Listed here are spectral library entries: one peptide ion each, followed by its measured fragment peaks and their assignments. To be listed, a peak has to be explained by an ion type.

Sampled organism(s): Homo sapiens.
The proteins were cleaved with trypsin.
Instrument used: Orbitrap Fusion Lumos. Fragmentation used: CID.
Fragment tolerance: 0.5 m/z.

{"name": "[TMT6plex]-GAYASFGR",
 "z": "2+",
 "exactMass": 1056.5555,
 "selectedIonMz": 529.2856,
 "data": [[158.1, 118, "y(1)-NH3"], [175.2, 136, "y(1)"], [215.1, 134, "y(2)-NH3"], [287.2, 149, "b(1)"], [330.3, 125, "a(2)"], [358.3, 230, "b(2)"], [362.2, 218, "y(3)-NH3"], [379.3, 81, "y(3)"], [449.3, 87, "y(4)-NH3"], [466.3, 129, "y(4)"], [493.3, 192, "a(3)"], [520.4, 930, "precursor-H2O++"], [537.4, 133, "y(5)"], [564.4, 65, "a(4)"], [592.4, 633, "b(4)"], [651.5, 83, "a(5)"], [661.4, 296, "b(5)-H2O"], [679.4, 999, "b(5)"], [682.4, 57, "y(6)-H2O"], [700.5, 334, "y(6)"], [771.5, 203, "y(7)"], [808.5, 214, "b(6)-H2O"], [826.5, 595, "b(6)"], [883.5, 615, "b(7)"]]}
Confidence: 0.99